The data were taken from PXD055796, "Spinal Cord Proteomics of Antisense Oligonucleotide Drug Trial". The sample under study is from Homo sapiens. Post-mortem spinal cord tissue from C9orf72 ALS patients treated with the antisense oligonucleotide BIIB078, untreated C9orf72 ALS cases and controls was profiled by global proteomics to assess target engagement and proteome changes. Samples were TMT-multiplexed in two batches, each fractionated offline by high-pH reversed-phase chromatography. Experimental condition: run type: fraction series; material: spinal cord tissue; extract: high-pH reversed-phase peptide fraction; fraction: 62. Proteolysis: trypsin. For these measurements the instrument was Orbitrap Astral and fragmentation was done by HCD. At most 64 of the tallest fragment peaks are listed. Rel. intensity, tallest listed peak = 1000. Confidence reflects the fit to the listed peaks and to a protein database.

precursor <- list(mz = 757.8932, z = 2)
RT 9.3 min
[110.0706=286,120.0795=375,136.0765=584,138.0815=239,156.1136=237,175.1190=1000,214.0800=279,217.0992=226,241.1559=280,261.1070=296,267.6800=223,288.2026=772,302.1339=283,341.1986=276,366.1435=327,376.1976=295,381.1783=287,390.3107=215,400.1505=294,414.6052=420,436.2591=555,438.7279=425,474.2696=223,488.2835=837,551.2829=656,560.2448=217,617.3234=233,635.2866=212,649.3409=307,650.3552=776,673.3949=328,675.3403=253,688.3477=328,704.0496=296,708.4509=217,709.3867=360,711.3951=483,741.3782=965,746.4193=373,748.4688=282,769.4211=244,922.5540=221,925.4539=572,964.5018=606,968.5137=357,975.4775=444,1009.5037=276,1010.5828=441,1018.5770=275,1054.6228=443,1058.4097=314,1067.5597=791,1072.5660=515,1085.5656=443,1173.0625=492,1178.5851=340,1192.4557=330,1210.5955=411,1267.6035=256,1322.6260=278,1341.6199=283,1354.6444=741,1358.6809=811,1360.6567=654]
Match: (+304.21)-MDVFTEAELR
Conf.: 99%
Elemental formula: C60[13C]7H108N14[15N]2O21S | Error: -3.5 ppm | Source protein: Conserved oligomeric Golgi complex subunit 8 (COG8, Q96MW5) | Residues: 235-244 | Protein's organism: Homo sapiens | Precursor neutral mass: 1513.772 Da
Marked peaks:
175.1190 → y1
288.2026 → y2
488.2835 → y4
617.3234 → y5
964.5018 → y8
436.2591 → b1
551.2829 → b2
650.3552 → b3
1009.5037 → b6-H2O
302.1339 → int. TEA
120.0795 → Imm-F